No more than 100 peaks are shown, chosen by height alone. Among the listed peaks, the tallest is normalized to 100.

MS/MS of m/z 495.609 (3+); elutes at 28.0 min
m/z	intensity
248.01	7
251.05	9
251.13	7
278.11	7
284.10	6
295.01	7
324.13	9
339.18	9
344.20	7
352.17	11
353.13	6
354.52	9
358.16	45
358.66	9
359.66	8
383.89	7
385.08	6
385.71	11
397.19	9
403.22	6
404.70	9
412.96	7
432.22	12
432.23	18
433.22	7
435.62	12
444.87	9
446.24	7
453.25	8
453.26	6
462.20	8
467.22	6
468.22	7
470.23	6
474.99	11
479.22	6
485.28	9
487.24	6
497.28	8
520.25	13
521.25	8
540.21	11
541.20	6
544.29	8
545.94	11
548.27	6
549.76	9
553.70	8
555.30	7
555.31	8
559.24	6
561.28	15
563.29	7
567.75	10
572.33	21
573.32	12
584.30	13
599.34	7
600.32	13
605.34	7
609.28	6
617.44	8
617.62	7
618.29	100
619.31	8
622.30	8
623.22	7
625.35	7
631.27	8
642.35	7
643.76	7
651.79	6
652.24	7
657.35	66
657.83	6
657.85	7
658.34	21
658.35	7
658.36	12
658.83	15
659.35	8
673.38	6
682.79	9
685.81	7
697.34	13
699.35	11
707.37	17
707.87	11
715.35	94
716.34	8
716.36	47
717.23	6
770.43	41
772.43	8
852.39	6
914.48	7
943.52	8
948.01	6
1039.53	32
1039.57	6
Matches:
1) AVFKPNLPGESIGR	0.99
Monoisotopic mass: 1483.8147 Da
Bonds covered: 9 of 13
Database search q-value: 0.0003
From protein: 60S large subunit ribosomal protein eL33 (A0A7L5NT30)
Observed mass: 1483.805 Da
Residues whose order the peaks leave open: P5-N6, S11-R14
Peak assignments:
m/z 358.16: y_7++
m/z 385.71: b_7++
m/z 432.23: y_4
m/z 433.22: y_4 isotope
m/z 446.24: b_4
m/z 520.25: y_10++
m/z 544.29: y_5-NH3
m/z 561.28: y_5
m/z 584.30: y_11++
m/z 600.32: y_6-H2O
m/z 618.29: y_6
m/z 619.31: y_6 isotope
m/z 657.35: b_6
m/z 658.36: y_12++
m/z 697.34: y_7-H2O
m/z 707.37: y_13++
m/z 715.35: y_7
m/z 716.34: y_7 isotope
m/z 770.43: b_7
m/z 1039.53: y_10

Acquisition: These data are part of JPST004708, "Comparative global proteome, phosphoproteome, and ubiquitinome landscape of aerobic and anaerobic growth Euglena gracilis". Organism(s): Euglena gracilis. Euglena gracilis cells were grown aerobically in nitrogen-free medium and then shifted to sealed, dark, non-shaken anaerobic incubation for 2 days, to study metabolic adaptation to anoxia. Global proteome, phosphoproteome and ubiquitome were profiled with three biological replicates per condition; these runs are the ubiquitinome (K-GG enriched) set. Sample details: strain: NIES-48; material: cells; treatment: anaerobic (sealed, dark, no shaking, 2 days); medium: nitrogen-free modified Cramer-Myers medium pH 3.5; extract: K-epsilon-GG ubiquitin remnant peptide enrichment; method: timsTOF HT, 60 min gradient, DDA. Protein cleavage by trypsin. Low-resolution MS/MS; allow 0.5 m/z on fragment masses.